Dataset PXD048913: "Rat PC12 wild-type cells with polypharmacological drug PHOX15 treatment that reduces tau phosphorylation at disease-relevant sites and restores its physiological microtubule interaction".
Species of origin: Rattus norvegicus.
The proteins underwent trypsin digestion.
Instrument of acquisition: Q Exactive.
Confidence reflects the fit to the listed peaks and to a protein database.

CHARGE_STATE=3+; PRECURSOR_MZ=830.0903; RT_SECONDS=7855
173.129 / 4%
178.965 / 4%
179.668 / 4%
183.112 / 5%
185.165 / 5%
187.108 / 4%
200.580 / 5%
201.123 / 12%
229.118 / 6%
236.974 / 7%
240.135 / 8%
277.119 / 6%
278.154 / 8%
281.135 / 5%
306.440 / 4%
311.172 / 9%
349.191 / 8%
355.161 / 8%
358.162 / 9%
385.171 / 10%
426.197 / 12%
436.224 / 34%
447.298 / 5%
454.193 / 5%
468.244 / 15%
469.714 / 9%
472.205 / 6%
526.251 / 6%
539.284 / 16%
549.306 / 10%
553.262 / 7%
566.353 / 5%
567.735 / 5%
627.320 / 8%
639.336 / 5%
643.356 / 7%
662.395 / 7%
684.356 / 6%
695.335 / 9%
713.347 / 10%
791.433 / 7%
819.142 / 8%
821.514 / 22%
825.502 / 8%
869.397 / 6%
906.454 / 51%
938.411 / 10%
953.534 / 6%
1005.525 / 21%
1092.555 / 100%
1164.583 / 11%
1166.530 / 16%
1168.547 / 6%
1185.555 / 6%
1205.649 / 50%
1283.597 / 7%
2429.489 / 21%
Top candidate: LDPAAASSPTGESVISVDELISAMK, probability 0.99
Modified residues: none; Formula: C106H178N26O40S; Calculated monoisotopic mass: 2487.2414 Da; Error: +3.1 ppm; Explained intensity: 66%; Bonds covered: 14 of 24; Taxon: Rattus norvegicus; Neutral mass: 2487.249 Da; Order not shown by the fragments: L1-D2, P3-A5, P9-V14, M24-K25
Labelled peaks: internal SV 187.108, a2 201.123, b2 229.118, internal PAA 240.135, y2 278.154, internal PAAA 311.172, y3 349.191, internal DPAA 355.161, internal DEL 358.162, internal PTGE 385.171, y4 436.224, b5 468.244, internal PTGES 472.205, b6 539.284, y5 549.306, y6 662.395, b8-H2O 695.335, b8 713.347, y7 791.433, y8 906.454, y9 1005.525, y10 1092.555, b13-H2O 1166.530, y11 1205.649, b14 1283.597